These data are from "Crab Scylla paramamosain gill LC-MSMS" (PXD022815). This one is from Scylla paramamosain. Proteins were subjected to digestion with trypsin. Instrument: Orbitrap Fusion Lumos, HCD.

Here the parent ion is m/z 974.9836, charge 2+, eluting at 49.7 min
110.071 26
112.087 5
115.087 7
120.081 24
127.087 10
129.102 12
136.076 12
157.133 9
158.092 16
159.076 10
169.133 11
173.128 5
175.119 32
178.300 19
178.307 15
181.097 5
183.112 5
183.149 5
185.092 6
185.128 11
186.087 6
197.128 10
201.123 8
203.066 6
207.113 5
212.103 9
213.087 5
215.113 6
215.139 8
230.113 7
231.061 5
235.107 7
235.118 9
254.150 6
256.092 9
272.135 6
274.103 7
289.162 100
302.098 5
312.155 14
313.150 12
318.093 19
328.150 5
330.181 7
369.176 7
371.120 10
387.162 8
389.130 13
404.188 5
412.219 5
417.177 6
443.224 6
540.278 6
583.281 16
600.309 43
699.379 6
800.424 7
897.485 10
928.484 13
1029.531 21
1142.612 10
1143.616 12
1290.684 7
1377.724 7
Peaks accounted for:
y1 +R	175.119
y3 +GG	289.162
y4 +D	404.188
y6 +PV	600.309
y7 +V	699.379
y8 +T	800.424
y10 +GA	928.484
y11 +T	1029.531
y12 +I	1142.612
b2 +LA	185.128
y1-NH3	158.092
y2-NH3	215.113
y3-NH3	272.135
y4-NH3	387.162
y6-NH3	583.281
b3-H2O	254.150
b4-H2O	369.176
a2	157.133
AS internal	159.076
VP-CO internal	169.133
TV-CO internal	173.128
TV-H2O internal	183.112
VP internal	197.128
TV internal	201.123
SD internal	203.066
SF-CO internal	207.113
TGA-H2O internal	212.103
IT internal	215.139
TGA internal	230.113
DD internal	231.061
SF internal	235.107
ASD-H2O internal	256.092
ASD internal	274.103
DDA internal	302.098
PVD internal	312.155
SDD internal	318.093
ASDD internal	389.130
imm(R-NH3)	112.087
imm(F)	120.081
y12 13C	1143.616
Rank 1: LASDDASFITGATVPVDGGR
Confidence: near certain
Runners-up: -
Intensity explained: 71%
Bonds covered: 10 of 19
Protein: Uncharacterized protein (O3P69_020355, A0AAW0TLD8)
Location: 222-241
Species: Scylla paramamosain
Measured neutral mass: 1947.953 Da
Specificity: one end was not made by the enzyme